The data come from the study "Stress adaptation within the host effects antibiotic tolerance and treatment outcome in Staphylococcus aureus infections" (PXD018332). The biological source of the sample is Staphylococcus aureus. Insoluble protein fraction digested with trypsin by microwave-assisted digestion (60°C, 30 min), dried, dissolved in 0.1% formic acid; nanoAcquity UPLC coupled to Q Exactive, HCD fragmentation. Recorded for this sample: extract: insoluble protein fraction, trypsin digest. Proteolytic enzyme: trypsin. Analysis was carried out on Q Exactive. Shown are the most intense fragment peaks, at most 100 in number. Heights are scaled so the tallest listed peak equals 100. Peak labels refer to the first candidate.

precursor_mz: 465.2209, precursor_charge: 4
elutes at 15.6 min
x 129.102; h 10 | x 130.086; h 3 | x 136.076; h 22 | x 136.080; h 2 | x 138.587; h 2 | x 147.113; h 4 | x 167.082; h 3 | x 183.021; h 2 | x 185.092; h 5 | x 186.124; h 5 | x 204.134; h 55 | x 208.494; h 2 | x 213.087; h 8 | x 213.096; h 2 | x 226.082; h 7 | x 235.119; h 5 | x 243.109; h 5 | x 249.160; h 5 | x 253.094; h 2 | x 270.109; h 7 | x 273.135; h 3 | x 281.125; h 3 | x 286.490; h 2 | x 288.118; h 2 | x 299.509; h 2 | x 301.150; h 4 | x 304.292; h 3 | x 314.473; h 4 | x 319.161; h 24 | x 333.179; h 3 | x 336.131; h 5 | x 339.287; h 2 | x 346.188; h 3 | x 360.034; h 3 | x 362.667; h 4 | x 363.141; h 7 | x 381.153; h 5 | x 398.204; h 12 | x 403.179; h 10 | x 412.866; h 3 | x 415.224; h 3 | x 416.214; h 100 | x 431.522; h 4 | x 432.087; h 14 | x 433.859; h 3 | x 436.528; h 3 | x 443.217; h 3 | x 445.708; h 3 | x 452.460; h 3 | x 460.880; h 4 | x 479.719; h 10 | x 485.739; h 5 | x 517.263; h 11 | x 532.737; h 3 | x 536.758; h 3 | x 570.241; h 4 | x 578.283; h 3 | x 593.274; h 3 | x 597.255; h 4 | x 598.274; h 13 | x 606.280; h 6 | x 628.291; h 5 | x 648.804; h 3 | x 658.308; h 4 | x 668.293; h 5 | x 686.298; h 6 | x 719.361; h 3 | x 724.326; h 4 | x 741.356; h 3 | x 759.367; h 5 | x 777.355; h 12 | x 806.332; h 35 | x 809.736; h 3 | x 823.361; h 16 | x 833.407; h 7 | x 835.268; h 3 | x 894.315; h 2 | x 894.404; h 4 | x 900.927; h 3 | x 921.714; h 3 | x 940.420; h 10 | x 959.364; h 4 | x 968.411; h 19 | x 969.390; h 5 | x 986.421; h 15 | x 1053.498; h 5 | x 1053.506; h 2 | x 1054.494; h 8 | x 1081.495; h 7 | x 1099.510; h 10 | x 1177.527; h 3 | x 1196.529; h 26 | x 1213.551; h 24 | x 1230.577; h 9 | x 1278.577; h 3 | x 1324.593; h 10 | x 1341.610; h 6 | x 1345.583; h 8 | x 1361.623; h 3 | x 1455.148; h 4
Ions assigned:
* 147.11 = y1 +K
* 204.13 = y2 +G
* 319.16 = y3 +D
* 416.21 = y4 +P
* 517.26 = y5 +T
* 759.37 = y7 +NQ
* 381.15 = b3 +QDH
* 686.30 = b6 +PHA
* 823.36 = b7 +H
* 986.42 = b8 +Y
* 1099.51 = b9 +I
* 1213.55 = b10 +N
* 1341.61 = b11 +Q
* 129.10 = y1-H2O
* 130.09 = y1-NH3
* 186.12 = y2-H2O
* 301.15 = y3-H2O
* 398.20 = y4-H2O
* 628.29 = y6-NH3
* 741.36 = y7-H2O
* 226.08 = b2-H2O
* 363.14 = b3-H2O
* 597.26 = b5-H2O
* 668.29 = b6-H2O
* 806.33 = b7-NH3
* 403.18 = b7-H2O(2+)
* 968.41 = b8-H2O
* 969.39 = b8-NH3
* 1081.50 = b9-H2O
* 1196.53 = b10-NH3
* 598.27 = b10-H2O(2+)
* 1324.59 = b11-NH3
* 658.31 = a6
* 185.09 = int PD-CO
* 213.09 = int PD
* 235.12 = int HP
* 243.11 = int NQ
* 253.09 = int DH
* 270.11 = int PDG
* 443.22 = int HPHA
* 606.28 = int PHAHY
* 719.36 = int PHAHYI
* 136.08 = imm. Y
Candidate peptides:
1) QDHPHAHYINQTPDGK (very strong, 99%)
Molecular formula: C80H116N26O26 | Mass error: -0.5 ppm | Source protein: Uncharacterized protein SAV1921 (SAV1921, Q99SW6) | Residues whose order the peaks leave open: Q1-H3, P4-A6